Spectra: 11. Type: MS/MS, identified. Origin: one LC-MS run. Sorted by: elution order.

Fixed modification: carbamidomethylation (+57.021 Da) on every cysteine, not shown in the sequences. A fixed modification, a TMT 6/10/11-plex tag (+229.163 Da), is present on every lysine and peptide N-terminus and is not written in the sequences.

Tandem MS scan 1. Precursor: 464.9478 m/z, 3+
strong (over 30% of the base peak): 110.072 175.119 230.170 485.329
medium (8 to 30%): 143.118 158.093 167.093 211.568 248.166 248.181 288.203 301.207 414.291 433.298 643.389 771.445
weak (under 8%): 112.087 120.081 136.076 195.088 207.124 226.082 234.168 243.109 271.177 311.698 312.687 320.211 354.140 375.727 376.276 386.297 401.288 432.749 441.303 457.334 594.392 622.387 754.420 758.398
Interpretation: AIAHQNQILR 99%
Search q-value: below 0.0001
Peak identities:
- 110.072: immonium H
- 112.087: immonium R-NH3
- 158.093: y(1)-NH3+
- 175.119: y(1)+
- 230.170: tag ion
- 243.109: internal QN
- 271.177: y(2)-NH3+
- 288.203: y(2)+
- 301.207: b(1)+
- 311.698: b(4)++
- 375.727: b(5)++
- 386.297: a(2)+
- 401.288: y(3)+
- 414.291: b(2)+
- 432.749: b(6)++
- 457.334: a(3)+
- 485.329: b(3)+
- 594.392: a(4)+
- 622.387: b(4)+
- 643.389: y(5)+
- 754.420: y(6)-NH3+
- 771.445: y(6)+

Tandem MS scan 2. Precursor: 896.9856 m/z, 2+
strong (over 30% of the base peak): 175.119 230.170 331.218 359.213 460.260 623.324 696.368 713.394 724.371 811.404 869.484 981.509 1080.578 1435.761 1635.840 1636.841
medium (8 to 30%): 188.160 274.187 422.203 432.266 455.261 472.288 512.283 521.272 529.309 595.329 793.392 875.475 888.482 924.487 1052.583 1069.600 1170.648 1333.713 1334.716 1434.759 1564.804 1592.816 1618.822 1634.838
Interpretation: ETYTSLGVPSGPTVR 99%
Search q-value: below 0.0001
Peak identities:
- 175.119: y(1)+
- 230.170: tag ion
- 274.187: y(2)+
- 331.218: a(1)+
- 359.213: b(1)+
- 432.266: a(2)+
- 455.261: y(4)-NH3+
- 460.260: b(2)+
- 472.288: y(4)+
- 512.283: y(5)-NH3+
- 529.309: y(5)+
- 595.329: a(3)+
- 623.324: b(3)+
- 696.368: y(7)-NH3+
- 713.394: y(7)+
- 724.371: b(4)+
- 793.392: b(5)-H2O+
- 811.404: b(5)+
- 869.484: y(9)+
- 924.487: b(6)+
- 981.509: b(7)+
- 1052.583: y(11)-NH3+
- 1069.600: y(11)+
- 1080.578: b(8)+
- 1170.648: y(12)+
- 1333.713: y(13)+
- 1434.759: y(14)+
- 1435.761: y(14)+ 13C

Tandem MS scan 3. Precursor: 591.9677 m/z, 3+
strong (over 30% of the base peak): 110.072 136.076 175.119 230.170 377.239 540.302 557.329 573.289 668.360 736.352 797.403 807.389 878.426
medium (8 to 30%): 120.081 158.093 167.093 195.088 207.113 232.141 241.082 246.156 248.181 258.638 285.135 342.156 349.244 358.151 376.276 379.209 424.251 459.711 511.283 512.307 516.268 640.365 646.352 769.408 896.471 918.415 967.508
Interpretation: FYQEVAAYGHFGR 99%
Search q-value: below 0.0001
Peak identities:
- 110.072: immonium H
- 120.081: immonium F
- 136.076: immonium Y
- 158.093: y(1)-NH3+
- 167.093: internal GH-CO
- 175.119: y(1)+
- 195.088: internal GH
- 230.170: tag ion
- 232.141: y(2)+
- 258.638: y(4)++
- 285.135: internal HF
- 342.156: internal GHF
- 349.244: a(1)+
- 358.151: internal YGH
- 377.239: b(1)+
- 379.209: y(3)+
- 512.307: a(2)+
- 516.268: y(4)+
- 540.302: b(2)+
- 573.289: y(5)+
- 640.365: a(3)+
- 668.360: b(3)+
- 736.352: y(6)+
- 769.408: a(4)+
- 797.403: b(4)+
- 807.389: y(7)+
- 878.426: y(8)+
- 896.471: b(5)+
- 967.508: b(6)+

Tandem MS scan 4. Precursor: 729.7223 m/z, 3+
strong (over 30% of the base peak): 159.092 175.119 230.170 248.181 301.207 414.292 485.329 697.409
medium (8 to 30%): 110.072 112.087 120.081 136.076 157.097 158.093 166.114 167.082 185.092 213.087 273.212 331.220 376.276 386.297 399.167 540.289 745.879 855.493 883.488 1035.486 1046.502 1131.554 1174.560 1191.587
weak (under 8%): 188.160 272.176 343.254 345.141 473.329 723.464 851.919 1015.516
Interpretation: AIAPDWIGAGFSSQPERR 90%
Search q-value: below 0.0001
Peak identities:
- 112.087: immonium R-NH3
- 120.081: immonium F
- 158.093: y(1)-NH3+
- 159.092: immonium W
- 166.114: y(2)++
- 175.119: y(1)+
- 185.092: internal PD-CO
- 213.087: internal PD
- 230.170: tag ion
- 273.212: a(1)+
- 301.207: b(1)+
- 331.220: y(2)+
- 386.297: a(2)+
- 399.167: internal PDW
- 414.292: b(2)+
- 485.329: b(3)+
- 540.289: y(4)-NH3+
- 697.409: b(5)+
- 745.879: y(13)++
- 851.919: y(15)++
- 855.493: a(6)+
- 883.488: b(6)+
- 1046.502: y(9)-NH3+
- 1174.560: y(11)-NH3+
- 1191.587: y(11)+

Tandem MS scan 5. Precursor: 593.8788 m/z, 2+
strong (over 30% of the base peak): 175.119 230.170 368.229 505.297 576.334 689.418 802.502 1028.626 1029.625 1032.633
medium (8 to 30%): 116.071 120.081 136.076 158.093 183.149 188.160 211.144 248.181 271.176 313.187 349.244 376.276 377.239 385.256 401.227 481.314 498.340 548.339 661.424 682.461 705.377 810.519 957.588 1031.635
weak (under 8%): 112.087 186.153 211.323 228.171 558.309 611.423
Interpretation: FQAILPLR 99%
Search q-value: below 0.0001
Peak identities:
- 112.087: immonium R-NH3
- 120.081: immonium F
- 158.093: y(1)-NH3+
- 175.119: y(1)+
- 183.149: internal LP-CO
- 211.144: internal LP
- 230.170: tag ion
- 271.176: y(2)-NH3+
- 313.187: internal QAI
- 349.244: a(1)+
- 368.229: y(3)-NH3+
- 377.239: b(1)+
- 385.256: y(3)+
- 481.314: y(4)-NH3+
- 498.340: y(4)+
- 505.297: b(2)+
- 548.339: a(3)+
- 576.334: b(3)+
- 611.423: y(5)+
- 661.424: a(4)+
- 682.461: y(6)+
- 689.418: b(4)+
- 802.502: b(5)+
- 810.519: y(7)+

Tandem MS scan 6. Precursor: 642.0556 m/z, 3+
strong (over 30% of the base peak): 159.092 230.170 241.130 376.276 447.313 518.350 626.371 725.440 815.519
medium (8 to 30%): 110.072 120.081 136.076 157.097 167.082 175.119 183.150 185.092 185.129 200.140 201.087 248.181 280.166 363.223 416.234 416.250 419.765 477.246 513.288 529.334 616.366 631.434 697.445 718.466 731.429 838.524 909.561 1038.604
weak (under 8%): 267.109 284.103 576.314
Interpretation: GEPLVLAEAPSLAAK 99%
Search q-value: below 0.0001
Peak identities:
- 157.097: internal PS-CO
- 167.082: internal PS-H2O
- 185.092: internal PS
- 185.129: internal LA
- 201.087: internal AE
- 230.170: tag ion
- 376.276: y(1)+
- 416.234: b(2)+
- 447.313: y(2)+
- 513.288: b(3)+
- 518.350: y(3)+
- 626.371: b(4)+
- 631.434: y(4)+
- 697.445: a(5)+
- 718.466: y(5)+
- 725.440: b(5)+
- 815.519: y(6)+
- 838.524: b(6)+
- 909.561: b(7)+
- 1038.604: b(8)+

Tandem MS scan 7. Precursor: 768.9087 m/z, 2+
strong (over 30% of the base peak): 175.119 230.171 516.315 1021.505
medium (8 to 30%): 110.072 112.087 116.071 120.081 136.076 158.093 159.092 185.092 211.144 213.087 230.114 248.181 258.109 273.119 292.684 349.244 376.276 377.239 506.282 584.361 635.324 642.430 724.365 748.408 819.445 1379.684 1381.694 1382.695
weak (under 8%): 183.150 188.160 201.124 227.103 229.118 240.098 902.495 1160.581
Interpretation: FEELASDLIDR 99%
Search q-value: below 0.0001
Peak identities:
- 112.087: immonium R-NH3
- 120.081: immonium F
- 158.093: y(1)-NH3+
- 175.119: y(1)+
- 201.124: internal DL-CO
- 229.118: internal DL
- 230.171: tag ion
- 273.119: y(2)-NH3+
- 349.244: a(1)+
- 377.239: b(1)+
- 506.282: b(2)+
- 516.315: y(4)+
- 635.324: b(3)+
- 748.408: b(4)+
- 819.445: b(5)+
- 902.495: y(8)+
- 1021.505: b(7)+
- 1160.581: y(10)+

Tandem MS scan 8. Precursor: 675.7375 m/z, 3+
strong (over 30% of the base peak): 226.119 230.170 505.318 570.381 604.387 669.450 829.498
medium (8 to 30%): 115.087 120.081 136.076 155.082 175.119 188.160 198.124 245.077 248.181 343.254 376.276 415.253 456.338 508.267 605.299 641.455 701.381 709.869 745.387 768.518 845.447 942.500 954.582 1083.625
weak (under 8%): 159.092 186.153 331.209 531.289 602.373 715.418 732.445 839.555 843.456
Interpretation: LINVVADELPQVEK 99%
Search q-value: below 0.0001
Peak identities:
- 198.124: internal PQ-CO
- 226.119: internal PQ
- 230.170: tag ion
- 245.077: internal DE
- 343.254: b(1)+
- 376.276: y(1)+
- 415.253: y(5)++
- 456.338: b(2)+
- 505.318: y(2)+
- 570.381: b(3)+
- 604.387: y(3)+
- 641.455: a(4)+
- 669.450: b(4)+
- 715.418: y(4)-NH3+
- 732.445: y(4)+
- 768.518: b(5)+
- 829.498: y(5)+
- 839.555: b(6)+
- 954.582: b(7)+
- 1083.625: b(8)+

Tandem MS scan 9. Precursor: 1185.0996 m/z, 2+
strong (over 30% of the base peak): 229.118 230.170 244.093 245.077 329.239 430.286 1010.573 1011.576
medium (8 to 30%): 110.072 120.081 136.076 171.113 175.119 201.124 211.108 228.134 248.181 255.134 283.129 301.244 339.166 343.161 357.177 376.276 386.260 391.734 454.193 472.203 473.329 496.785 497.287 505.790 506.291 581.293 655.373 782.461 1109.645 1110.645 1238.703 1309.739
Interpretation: VTPPGTLDVQAVEVQDLDED 90%
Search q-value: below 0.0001
Peak identities:
- 230.170: tag ion
- 245.077: y(2)-H2O+
- 301.244: a(1)+
- 329.239: b(1)+
- 339.166: internal EVQ-H2O
- 343.161: internal DVQ
- 357.177: internal EVQ
- 430.286: b(2)+
- 472.203: internal EVQD
- 581.293: internal PPGTLD
- 782.461: b(6)+
- 1010.573: b(8)+
- 1011.576: b(8)+ 13C
- 1109.645: b(9)+
- 1110.645: b(9)+ 13C

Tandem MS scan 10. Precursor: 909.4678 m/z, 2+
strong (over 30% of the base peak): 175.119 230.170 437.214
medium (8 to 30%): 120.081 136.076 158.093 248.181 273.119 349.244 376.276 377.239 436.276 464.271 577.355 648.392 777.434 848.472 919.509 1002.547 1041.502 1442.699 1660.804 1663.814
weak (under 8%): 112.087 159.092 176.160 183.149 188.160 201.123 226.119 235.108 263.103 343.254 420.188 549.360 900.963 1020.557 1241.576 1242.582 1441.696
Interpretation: FSLAEAATVFDFDR 99%
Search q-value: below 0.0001
Peak identities:
- 112.087: immonium R-NH3
- 120.081: immonium F
- 158.093: y(1)-NH3+
- 175.119: y(1)+
- 201.123: internal SL
- 230.170: tag ion
- 235.108: internal FD-CO
- 263.103: internal FD
- 273.119: y(2)-NH3+
- 349.244: a(1)+
- 377.239: b(1)+
- 420.188: y(3)-NH3+
- 436.276: a(2)+
- 437.214: y(3)+
- 464.271: b(2)+
- 549.360: a(3)+
- 577.355: b(3)+
- 648.392: b(4)+
- 777.434: b(5)+
- 848.472: b(6)+
- 900.963: precursor-NH3++
- 919.509: b(7)+
- 1002.547: b(8)-H2O+
- 1020.557: b(8)+
- 1041.502: y(9)+
- 1241.576: y(11)+
- 1242.582: y(11)+ 13C
- 1441.696: y(13)+
- 1442.699: y(13)+ 13C

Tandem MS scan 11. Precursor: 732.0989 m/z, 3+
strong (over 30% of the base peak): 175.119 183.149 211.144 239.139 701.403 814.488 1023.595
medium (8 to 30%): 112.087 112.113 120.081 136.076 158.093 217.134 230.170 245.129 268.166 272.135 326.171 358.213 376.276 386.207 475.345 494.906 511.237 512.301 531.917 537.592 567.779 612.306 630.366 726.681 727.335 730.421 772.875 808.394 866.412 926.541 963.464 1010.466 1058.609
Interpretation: LGETALPFLPPVLTQGVGR 90%
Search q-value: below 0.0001
Peak identities:
- 112.087: immonium R-NH3
- 120.081: immonium F
- 158.093: y(1)-NH3+
- 175.119: y(1)+
- 230.170: tag ion
- 358.213: internal LPF
- 512.301: y(10)++
- 630.366: b(4)+
- 701.403: b(5)+
- 730.421: y(7)+
- 814.488: b(6)+
- 926.541: y(9)+
- 1023.595: y(10)+
- 1058.609: b(8)+

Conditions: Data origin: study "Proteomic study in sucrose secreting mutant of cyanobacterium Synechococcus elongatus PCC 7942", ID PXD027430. Taxon: Synechococcus elongatus PCC 7942 = FACHB-805. Protein pellets digested with trypsin in ammonium bicarbonate/trifluoroethanol after TCEP/iodoacetamide; C18 StageTip cleanup; TMT labelling, pooled, SepPak cleanup; nanoLC C18 125 min gradient; Q Exactive HF-X, top-10 HCD. Sample conditions: strain: PCC 7942. The peptides result from digestion with trypsin.